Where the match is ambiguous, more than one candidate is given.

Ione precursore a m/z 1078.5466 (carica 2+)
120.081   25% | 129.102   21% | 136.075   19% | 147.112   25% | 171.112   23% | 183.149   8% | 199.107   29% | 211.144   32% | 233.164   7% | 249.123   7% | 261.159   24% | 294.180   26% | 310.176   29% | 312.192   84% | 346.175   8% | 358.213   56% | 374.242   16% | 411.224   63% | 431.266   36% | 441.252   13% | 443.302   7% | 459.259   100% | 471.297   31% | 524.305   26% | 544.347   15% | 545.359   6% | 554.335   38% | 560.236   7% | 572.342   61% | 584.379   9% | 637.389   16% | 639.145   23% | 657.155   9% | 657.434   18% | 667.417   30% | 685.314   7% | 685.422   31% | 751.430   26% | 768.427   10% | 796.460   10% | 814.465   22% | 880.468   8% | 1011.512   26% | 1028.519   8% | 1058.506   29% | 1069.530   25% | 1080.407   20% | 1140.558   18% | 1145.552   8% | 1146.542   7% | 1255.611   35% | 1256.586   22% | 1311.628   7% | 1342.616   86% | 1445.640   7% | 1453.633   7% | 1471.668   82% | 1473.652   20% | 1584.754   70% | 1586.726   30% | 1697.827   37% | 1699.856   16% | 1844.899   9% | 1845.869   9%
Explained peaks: [(120.081, "Imm-F"), (129.102, "y1-H2O"), (136.075, "Imm-Y"), (147.112, "y1"), (171.112, "a2"), (183.149, "internal-PL-CO"), (199.107, "b2"), (211.144, "internal-PL"), (233.164, "internal-LF-CO"), (261.159, "internal-LF"), (294.180, "b3-H2O"), (310.176, "y2"), (312.192, "b3"), (358.213, "internal-PLF"), (374.242, "internal-LFL"), (411.224, "y3"), (431.266, "a4"), (441.252, "b4-H2O"), (459.259, "b4"), (471.297, "internal-PLFL"), (524.305, "y4"), (544.347, "a5"), (554.335, "b5-H2O"), (572.342, "b5"), (584.379, "internal-PLFLL"), (637.389, "y5"), (657.434, "a6"), (667.417, "b6-H2O"), (685.422, "b6"), (751.430, "y6"), (796.460, "b7-H2O"), (814.465, "b7"), (880.468, "y7"), (1011.512, "y8"), (1069.530, "precursor-H2O++"), (1140.558, "y9"), (1145.552, "b10"), (1342.616, "y11"), (1453.633, "y12-H2O"), (1471.668, "y12"), (1584.754, "y13"), (1697.827, "y14"), (1844.899, "y15")]
Leading candidate: TPLFLLESDEMENLLTYK, confident
Mods: none; Elemental formula: C98H154N20O32S; Measured neutral mass: 2155.079 Da; Order not shown by the fragments: T1-P2, S8-D9

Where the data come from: The sample was prepared from Homo sapiens. Note that fragmentation was by HCD.